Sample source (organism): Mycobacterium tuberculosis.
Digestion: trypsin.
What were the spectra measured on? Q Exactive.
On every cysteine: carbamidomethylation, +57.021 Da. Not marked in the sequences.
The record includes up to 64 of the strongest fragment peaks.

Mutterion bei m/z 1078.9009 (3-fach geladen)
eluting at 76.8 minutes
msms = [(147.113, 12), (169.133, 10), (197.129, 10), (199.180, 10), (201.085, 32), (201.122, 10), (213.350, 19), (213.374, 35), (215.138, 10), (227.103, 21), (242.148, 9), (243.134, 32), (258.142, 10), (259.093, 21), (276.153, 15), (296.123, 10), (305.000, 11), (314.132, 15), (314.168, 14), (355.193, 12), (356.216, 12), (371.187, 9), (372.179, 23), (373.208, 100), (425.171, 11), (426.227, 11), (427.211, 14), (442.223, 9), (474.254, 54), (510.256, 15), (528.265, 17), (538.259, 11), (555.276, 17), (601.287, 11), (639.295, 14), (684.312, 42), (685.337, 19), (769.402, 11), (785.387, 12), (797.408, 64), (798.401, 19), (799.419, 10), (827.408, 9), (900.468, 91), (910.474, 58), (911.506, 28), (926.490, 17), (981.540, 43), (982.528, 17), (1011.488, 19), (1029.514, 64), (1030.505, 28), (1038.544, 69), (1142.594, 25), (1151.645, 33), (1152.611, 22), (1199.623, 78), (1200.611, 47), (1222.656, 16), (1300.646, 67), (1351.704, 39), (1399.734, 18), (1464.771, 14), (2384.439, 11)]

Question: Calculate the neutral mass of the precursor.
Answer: Neutral mass = 3 × (m/z − 1.00728) = 3233.681 Da.

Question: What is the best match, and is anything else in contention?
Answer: {"PVTQEEIIAGIAEIIEEVTGIEPSEITPEK": 0.99}

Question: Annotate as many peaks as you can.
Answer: 147.113 (y1), 169.133 (a2), 197.129 (b2), 201.085 (int AE), 201.122 (int VT), 215.138 (int IT), 227.103 (int EP), 242.148 (int IAG), 243.134 (int EI), 258.142 (y2-18), 259.093 (int EE), 276.153 (y2), 296.123 (int EPS-18), 314.132 (int EPS), 314.168 (int IAE), 355.193 (y3-18), 356.216 (int EII), 373.208 (y3), 426.227 (b4), 442.223 (y8-17^2), 474.254 (y4), 528.265 (int PSEIT), 538.259 (b5-17), 555.276 (b5), 684.312 (b6), 797.408 (b7), 900.468 (y8), 910.474 (b8), 981.540 (b9), 1011.488 (y9-18), 1029.514 (y9), 1038.544 (b10), 1142.594 (y10), 1151.645 (b11), 1199.623 (y11), 1222.656 (b12), 1300.646 (y12), 1351.704 (b13), 1399.734 (y13), 1464.771 (b14)

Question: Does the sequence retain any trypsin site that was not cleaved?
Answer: Count: 0.